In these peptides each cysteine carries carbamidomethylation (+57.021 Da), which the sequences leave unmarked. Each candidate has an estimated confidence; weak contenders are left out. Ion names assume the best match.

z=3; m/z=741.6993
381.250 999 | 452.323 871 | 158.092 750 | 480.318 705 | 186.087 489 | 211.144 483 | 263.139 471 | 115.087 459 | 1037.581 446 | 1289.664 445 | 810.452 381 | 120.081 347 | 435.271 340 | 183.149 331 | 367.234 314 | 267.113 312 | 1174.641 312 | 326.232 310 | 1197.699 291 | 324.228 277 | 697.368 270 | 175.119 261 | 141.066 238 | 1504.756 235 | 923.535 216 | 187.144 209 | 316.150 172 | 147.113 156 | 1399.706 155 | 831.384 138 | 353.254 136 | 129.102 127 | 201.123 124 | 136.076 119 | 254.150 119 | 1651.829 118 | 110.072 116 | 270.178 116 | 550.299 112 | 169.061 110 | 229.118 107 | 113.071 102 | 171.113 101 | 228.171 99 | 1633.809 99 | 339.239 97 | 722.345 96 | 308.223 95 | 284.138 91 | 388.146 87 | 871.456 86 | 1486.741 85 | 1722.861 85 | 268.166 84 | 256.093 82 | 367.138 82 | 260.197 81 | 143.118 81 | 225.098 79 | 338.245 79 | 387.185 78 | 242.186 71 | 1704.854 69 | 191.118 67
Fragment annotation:
mz,ion
175.119,y1
435.271,y3
550.299,y4
697.368,y5
810.452,y6
923.535,y7
1037.581,y8
1174.641,y9
1289.664,y10
1504.756,y12
1651.829,y13
1722.861,y14
186.087,b2
388.146,b4
1399.706,y11-H2O
1486.741,y12-H2O
1633.809,y13-H2O
1704.854,y14-H2O
169.061,b2-NH3
256.093,b3-NH3
158.092,a2
316.150,int SDL
367.138,int N[Deamidated]HN
387.185,int ASDL
110.072,imm H
120.081,imm F
Sequences that fit:
#1 NASDLAFSQN[Deamidated]HNILFDFIR - 95%
Modifications: deamidation on N10
Calculated mass: 2222.0756 Da
Error: +0.2 ppm
Share of listed intensity explained: 41%
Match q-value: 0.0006
Source protein: Uncharacterized protein LOC118274608 (LOC118274608, A0A9R0EPW5)
Protein positions: 269-287
Taxon: Spodoptera frugiperda
Order taken from the database: N1-A2, S3-D4, S8-Q9, F17-I18

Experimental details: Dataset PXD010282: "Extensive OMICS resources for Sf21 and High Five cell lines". Species in the dataset: Spodoptera frugiperda and Trichoplusia ni. Sample details: strain: Sf21; material: cells; extract: tryptic peptides, high pH reversed-phase prefractionated; method: MaxQuant Andromeda peak list, HCD FTMS. The proteins were cleaved with trypsin. Fragments with a clear isotope pattern were recalculated as singly charged ions.